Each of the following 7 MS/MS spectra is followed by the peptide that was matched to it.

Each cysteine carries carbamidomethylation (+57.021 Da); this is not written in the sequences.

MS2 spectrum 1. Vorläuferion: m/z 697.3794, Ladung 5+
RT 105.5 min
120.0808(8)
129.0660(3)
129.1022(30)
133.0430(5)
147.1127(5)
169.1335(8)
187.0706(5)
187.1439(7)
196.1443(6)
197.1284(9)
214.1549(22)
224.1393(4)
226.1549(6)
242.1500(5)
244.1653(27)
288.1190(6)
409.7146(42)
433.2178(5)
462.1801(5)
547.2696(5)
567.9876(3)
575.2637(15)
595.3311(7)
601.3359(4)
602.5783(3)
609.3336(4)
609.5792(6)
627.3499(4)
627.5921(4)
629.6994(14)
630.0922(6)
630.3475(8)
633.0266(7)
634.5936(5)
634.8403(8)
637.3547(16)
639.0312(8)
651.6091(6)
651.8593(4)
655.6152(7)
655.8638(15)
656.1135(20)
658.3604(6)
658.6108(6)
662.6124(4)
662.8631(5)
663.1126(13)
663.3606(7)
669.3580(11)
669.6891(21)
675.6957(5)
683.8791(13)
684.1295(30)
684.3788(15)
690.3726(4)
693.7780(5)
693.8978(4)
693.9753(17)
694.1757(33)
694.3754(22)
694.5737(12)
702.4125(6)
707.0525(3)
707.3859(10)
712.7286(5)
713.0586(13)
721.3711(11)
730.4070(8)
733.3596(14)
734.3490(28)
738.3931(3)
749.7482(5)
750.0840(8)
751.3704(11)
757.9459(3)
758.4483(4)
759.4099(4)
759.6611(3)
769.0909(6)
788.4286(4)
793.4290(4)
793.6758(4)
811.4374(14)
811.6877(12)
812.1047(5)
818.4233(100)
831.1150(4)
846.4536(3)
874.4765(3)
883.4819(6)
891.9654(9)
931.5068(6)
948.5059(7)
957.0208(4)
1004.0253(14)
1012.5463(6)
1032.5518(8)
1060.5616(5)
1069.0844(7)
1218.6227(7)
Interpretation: QIAHVSDVRQAIRYAVTDLKGETLPGFCLPK
Match confidence: 90%
Precursor error: +2.9 ppm | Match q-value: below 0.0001
Peak identities:
F immonium 120.0808
y1-H2O 129.1022
C(cam) immonium 133.0430
y1 147.1127
a2 214.1549
b2-H2O 224.1393
y2-H2O 226.1549
b2 242.1500
y2 244.1653
int GET 288.1190
y7++ 409.7146
b4-NH3 433.2178
int PGFC 462.1801
int PGFCL 575.2637
p-H2O^5 693.7780
p-NH3^5 693.9753
p-NH3^5 isotope 694.1757
p-NH3^5 2nd isotope 694.3754
p-NH3^5 3rd isotope 694.5737
b19+++ 713.0586
y6 721.3711
y13++ 730.4070
b7-H2O 733.3596
b7-NH3 734.3490
b7 751.3704
y7 818.4233
b15-NH3++ 846.4536
y8 931.5068
b18-NH3++ 1004.0253
b18++ 1012.5463
y9 1032.5518
b19-NH3++ 1060.5616
b19++ 1069.0844
y11 1218.6227

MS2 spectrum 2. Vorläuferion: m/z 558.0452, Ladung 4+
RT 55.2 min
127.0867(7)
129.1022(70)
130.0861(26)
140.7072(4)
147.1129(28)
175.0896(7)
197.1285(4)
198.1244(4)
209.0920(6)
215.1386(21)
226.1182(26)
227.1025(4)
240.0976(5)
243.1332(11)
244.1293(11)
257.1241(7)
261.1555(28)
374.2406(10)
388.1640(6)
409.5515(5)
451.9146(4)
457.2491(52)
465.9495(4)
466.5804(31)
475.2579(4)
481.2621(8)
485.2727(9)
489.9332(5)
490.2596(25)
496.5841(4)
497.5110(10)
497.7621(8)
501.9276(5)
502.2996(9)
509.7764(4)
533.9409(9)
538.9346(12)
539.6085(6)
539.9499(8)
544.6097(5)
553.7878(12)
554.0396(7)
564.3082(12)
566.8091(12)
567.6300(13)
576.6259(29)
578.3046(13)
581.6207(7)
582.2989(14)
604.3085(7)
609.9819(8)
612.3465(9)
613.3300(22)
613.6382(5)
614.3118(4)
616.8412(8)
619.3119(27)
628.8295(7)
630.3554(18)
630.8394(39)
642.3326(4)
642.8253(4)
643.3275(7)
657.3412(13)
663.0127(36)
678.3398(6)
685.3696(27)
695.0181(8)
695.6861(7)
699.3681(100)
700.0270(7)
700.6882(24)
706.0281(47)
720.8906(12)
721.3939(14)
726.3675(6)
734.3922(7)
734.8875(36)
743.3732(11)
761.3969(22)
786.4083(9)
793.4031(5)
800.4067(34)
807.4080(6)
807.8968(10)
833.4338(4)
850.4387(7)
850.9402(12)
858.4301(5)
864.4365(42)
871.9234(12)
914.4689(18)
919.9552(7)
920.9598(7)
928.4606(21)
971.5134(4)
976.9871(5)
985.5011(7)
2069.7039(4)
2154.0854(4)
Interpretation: LEARYETLRQHAMQQLNK
Match confidence: 99%
Precursor error: +1.5 ppm | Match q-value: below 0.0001
Peak identities:
y1-H2O 129.1022
y1-NH3 130.0861
y1 147.1129
a2 215.1386
b2 243.1332
y2-NH3 244.1293
int QQ 257.1241
y2 261.1555
y3 374.2406
int MQQ 388.1640
b11+++ 466.5804
y4-NH3 485.2727
y12+++ 489.9332
b12+++ 490.2596
y16++++ 497.5110
y16++++ isotope 497.7621
y4 502.2996
b13+++ 533.9409
p-NH3++++ 553.7878
p-NH3++++ isotope 554.0396
b9++ 566.8091
b14+++ 576.6259
y5-NH3 613.3300
b15+++ 619.3119
y5 630.3554
b10++ 630.8394
y16+++ 663.0127
b17+++ 695.0181
b11++ 699.3681
y17+++ 706.0281
b12-NH3++ 726.3675
y12++ 734.3922
b12++ 734.8875
y6 761.3969
b13++ 800.4067
b14++ 864.4365
b15-NH3++ 919.9552
b15++ 928.4606
y16-NH3++ 985.5011

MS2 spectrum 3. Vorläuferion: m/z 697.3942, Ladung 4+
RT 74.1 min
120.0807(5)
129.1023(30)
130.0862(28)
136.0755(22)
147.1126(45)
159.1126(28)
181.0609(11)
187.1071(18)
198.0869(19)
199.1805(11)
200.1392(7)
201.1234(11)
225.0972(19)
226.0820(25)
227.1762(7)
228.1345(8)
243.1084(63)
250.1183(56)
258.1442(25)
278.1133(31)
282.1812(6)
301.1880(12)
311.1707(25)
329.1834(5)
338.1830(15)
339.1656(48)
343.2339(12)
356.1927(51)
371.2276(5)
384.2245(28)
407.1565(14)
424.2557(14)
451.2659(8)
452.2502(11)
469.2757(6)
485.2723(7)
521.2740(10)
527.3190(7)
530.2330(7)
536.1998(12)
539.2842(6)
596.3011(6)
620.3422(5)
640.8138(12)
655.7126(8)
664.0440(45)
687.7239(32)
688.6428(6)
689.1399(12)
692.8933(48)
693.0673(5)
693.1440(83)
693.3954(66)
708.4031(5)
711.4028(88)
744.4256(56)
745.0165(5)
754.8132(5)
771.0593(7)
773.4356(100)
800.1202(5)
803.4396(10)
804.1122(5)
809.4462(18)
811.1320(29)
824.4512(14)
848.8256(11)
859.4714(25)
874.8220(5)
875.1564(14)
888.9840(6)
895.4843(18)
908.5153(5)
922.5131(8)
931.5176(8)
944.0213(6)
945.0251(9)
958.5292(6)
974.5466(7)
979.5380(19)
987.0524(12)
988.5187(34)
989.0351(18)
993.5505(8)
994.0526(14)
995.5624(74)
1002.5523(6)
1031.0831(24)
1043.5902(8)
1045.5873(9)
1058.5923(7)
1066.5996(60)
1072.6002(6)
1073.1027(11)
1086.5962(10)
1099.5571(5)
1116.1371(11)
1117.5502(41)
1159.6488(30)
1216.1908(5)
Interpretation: QNLLSVAAPVSQRASVSPARQVPSPVK
Match confidence: 90%
Precursor error: -3.1 ppm | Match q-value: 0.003
Peak identities:
y1-H2O 129.1023
y1-NH3 130.0862
y1 147.1126
int SV-CO 159.1126
int SV 187.1071
int LL-CO 199.1805
int NL-CO 200.1392
int LS 201.1234
b2-H2O 225.0972
b2-NH3 226.0820
int LL 227.1762
int NL 228.1345
b2 243.1084
int SVA 258.1442
int SVAA 329.1834
b3-H2O 338.1830
b3-NH3 339.1656
y3 343.2339
b3 356.1927
int LSVA 371.2276
y13+++ 451.2659
b4-NH3 452.2502
b4 469.2757
y5 527.3190
b5-NH3 539.2842
y19+++ 664.0440
y20+++ 687.7239
p-H2O++++ 692.8933
p-NH3++++ 693.1440
p-NH3++++ isotope 693.3954
b7-H2O 708.4031
y21+++ 711.4028
y22+++ 744.4256
y23+++ 773.4356
y24+++ 811.1320
y25+++ 848.8256
y17-NH3++ 888.9840
y19-NH3++ 987.0524
y19++ 995.5624
y20++ 1031.0831
y21++ 1066.5996
y22++ 1116.1371
y23++ 1159.6488
y24++ 1216.1908

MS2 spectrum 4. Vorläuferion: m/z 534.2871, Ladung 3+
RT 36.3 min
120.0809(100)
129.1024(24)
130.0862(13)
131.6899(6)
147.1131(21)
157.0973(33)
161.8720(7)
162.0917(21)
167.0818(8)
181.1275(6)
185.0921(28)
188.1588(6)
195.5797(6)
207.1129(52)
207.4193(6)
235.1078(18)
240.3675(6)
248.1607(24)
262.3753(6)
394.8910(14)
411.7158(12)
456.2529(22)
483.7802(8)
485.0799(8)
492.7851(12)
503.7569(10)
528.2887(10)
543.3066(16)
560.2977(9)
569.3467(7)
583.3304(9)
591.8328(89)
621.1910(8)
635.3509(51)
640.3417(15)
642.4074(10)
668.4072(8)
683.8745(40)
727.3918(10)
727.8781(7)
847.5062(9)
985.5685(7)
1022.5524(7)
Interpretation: FSPSPTHGRSVSITK
Match confidence: 99%
Precursor error: +1.6 ppm | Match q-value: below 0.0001
Peak identities:
F immonium 120.0809
y1-H2O 129.1024
y1-NH3 130.0862
y1 147.1131
int SP-CO 157.0973
int SP-H2O 167.0818
y3++ 181.1275
int SP 185.0921
a2 207.1129
b2 235.1078
y2 248.1607
y13+++ 456.2529
y9-H2O++ 483.7802
y9++ 492.7851
p-H2O+++ 528.2887
y10++ 543.3066
y11++ 591.8328
y12++ 635.3509
y13++ 683.8745
y14++ 727.3918
b14++ 727.8781
y8 847.5062

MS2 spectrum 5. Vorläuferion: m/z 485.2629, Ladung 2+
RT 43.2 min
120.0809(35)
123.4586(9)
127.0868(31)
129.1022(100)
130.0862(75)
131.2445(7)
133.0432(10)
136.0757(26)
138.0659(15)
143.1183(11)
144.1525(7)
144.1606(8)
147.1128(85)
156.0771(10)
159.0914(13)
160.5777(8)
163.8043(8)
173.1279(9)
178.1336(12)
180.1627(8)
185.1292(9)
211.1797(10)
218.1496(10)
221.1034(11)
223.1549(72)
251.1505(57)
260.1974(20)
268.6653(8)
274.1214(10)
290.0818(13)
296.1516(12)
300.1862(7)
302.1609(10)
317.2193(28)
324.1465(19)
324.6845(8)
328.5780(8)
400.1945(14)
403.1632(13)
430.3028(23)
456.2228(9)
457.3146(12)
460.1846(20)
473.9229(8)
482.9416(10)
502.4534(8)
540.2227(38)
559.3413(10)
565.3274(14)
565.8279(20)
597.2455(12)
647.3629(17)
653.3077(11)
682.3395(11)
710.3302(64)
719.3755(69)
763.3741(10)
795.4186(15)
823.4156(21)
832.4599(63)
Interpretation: HLCELGLK
Match confidence: 99%
Precursor error: -0.1 ppm | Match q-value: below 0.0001
Peak identities:
y1-H2O 129.1022
y1-NH3 130.0862
C(cam) immonium 133.0432
y1 147.1128
a2 223.1549
b2 251.1505
y2 260.1974
int LC 274.1214
int CE 290.0818
y3 317.2193
int LCE 403.1632
y4 430.3028
int CELG 460.1846
b4 540.2227
y5 559.3413
b5 653.3077
a6 682.3395
b6 710.3302
y6 719.3755
a7 795.4186
b7 823.4156
y7 832.4599

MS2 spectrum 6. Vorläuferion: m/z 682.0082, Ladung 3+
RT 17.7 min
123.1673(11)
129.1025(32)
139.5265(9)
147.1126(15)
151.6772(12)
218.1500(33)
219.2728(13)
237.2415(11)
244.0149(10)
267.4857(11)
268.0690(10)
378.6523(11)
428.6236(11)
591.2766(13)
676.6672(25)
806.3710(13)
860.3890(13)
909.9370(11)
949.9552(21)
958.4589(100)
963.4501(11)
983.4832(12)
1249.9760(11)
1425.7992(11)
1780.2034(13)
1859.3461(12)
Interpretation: KPVARVTNEENGSASNGDAK
Match confidence: 90%
Precursor error: +2.3 ppm | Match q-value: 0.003
Peak identities:
y1-H2O 129.1025
y1 147.1126
y2 218.1500
y6 591.2766
y9 806.3710
y17++ 860.3890
y18++ 909.9370
y19-NH3++ 949.9552
y19++ 958.4589

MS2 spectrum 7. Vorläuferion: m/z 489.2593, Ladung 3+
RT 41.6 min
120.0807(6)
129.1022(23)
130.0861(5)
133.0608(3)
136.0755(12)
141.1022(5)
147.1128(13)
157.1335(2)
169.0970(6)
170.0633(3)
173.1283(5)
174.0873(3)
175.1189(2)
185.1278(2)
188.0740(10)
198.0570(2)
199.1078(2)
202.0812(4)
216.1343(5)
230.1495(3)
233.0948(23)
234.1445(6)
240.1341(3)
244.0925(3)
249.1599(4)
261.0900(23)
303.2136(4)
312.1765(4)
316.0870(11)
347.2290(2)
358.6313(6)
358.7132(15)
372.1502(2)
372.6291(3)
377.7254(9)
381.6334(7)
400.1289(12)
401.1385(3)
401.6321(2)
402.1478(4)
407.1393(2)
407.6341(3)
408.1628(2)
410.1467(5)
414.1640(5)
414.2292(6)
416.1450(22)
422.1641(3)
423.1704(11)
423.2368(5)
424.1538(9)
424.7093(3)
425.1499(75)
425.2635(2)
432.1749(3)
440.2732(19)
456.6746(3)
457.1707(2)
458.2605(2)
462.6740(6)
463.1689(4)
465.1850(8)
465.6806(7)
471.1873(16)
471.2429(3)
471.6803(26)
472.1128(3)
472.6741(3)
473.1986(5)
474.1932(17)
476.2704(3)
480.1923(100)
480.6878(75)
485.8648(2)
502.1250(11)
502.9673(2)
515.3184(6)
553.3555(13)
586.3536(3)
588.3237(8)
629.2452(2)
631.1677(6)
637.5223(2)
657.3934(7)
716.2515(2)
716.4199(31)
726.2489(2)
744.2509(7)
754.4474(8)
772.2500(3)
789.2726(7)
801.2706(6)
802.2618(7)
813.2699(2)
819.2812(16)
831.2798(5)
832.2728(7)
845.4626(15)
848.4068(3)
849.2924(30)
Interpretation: DQQTPAAPAAPVATK
Match confidence: 90%
Precursor error: -0.8 ppm | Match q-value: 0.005
Peak identities:
y1-H2O 129.1022
y1-NH3 130.0861
y1 147.1128
y2-H2O 230.1495
b2 244.0925
y5-H2O++ 249.1599
b3 372.1502
y8++ 377.7254
b4 473.1986
y5 515.3184
y6 586.3536
y7 657.3934
y8 754.4474

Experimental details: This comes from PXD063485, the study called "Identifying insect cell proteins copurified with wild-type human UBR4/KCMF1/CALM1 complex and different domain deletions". Organism: Trichoplusia ni. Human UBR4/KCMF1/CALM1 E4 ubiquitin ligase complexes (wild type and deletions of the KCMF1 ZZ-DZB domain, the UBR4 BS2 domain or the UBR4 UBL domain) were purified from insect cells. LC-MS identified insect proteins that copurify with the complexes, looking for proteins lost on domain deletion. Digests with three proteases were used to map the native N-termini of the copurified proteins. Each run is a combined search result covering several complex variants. The proteins were cleaved with trypsin. The peptide ions were fragmented by HCD; the mass spectrometer was Orbitrap Exploris 480.